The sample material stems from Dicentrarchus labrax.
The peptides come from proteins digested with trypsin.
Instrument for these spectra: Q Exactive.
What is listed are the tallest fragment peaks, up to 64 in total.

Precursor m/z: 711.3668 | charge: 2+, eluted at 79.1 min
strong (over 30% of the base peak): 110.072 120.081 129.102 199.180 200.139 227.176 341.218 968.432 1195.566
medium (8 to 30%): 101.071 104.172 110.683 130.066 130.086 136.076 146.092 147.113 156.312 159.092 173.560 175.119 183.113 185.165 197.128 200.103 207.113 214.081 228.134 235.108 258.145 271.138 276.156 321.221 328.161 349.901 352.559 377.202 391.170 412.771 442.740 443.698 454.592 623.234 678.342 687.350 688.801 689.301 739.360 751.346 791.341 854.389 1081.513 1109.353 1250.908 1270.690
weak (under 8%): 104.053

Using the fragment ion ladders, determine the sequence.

Precursor m/z 711.3668 at 2+ works out to 1420.719 Da neutral mass.

y ions: C-terminus first, starting mass water plus a proton (19.018):
y1 147.113: +128.095 = K
y2 276.156: +129.043 = E
y3 377.202: +101.046 = T
y(n) 739.360: +362.158 = a gap (residues unknown)
y(n) 854.389: +115.029 = D
y(n) 968.432: +114.043 = N
y(n) 1081.513: +113.081 = L/I
y(n) 1195.566: +114.053 = N
From the final y ion to the full peptide (MH+): 226.16 = perhaps L/I + L/I

b series, read from the N-terminus, beginning at a proton (1.007):
b2 227.176: +226.169 = perhaps L/I + L/I
b3 341.218: +114.042 = N

What the steps support is (226.169 Da)NLND(362.158 Da)TEK; they leave the rest open. I and L are not distinguished.

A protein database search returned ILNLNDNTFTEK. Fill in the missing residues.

Gap 226.169 -> IL (226.168)
Gap 362.158 -> NTF (362.159)
Its calculated mass is 1420.720 Da, and the precursor gives 1420.719.

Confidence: firm, 99%
Ion assignments: F immonium (120.081), y1-H2O (129.102), y1-NH3 (130.086), y1 (147.113), a2 (199.180), int(LN-CO) (200.139), b2 (227.176), int(LN) (228.134), y2-H2O (258.145), y2 (276.156), b3 (341.218), y3 (377.202), y6 (739.360), y7 (854.389), y8 (968.432), y9 (1081.513), y10 (1195.566)